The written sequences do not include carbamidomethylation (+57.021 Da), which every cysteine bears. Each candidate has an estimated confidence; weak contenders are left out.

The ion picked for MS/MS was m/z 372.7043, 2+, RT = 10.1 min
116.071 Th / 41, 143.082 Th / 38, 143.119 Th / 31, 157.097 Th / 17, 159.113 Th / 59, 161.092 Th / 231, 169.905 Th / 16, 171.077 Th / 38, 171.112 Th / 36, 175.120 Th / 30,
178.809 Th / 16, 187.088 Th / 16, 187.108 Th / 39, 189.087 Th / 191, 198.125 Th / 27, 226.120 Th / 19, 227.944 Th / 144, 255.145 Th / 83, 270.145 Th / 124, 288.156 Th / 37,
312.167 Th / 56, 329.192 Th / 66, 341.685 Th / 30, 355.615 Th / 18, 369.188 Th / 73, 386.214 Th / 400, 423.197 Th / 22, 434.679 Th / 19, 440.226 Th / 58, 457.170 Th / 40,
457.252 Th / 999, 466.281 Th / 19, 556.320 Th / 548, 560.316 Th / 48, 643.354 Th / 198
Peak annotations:
y1 +R 175.120
y3 +GP 329.192
y4 +G 386.214
y5 +A 457.252
y6 +V 556.320
y7 +S 643.354
b2 +TS 189.087
b3 +V 288.156
y2-NH3 255.145
y3-NH3 312.167
y4-NH3 369.188
y5-NH3 440.226
b2-H2O 171.077
b3-H2O 270.145
a2 161.092
internal VA-CO 143.119
internal SV-CO 159.113
internal VA 171.112
internal SV 187.108
Best hit: TSVAGGPR, 0.99
Monoisotopic mass: 743.3926 Da | Bonds covered: 6 of 7 | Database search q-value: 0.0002 | Source protein: Myosin-binding protein C, cardiac-type (Mybpc3, A0AAX6QX15) | Stretches of unproven order: G6-P7

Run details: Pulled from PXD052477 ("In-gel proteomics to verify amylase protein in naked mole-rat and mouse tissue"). Species listed for the study: Mus musculus and Heterocephalus glaber. Sample details: extract: in-gel tryptic digest. The protease used was trypsin. Setup: Orbitrap Exploris 480, HCD.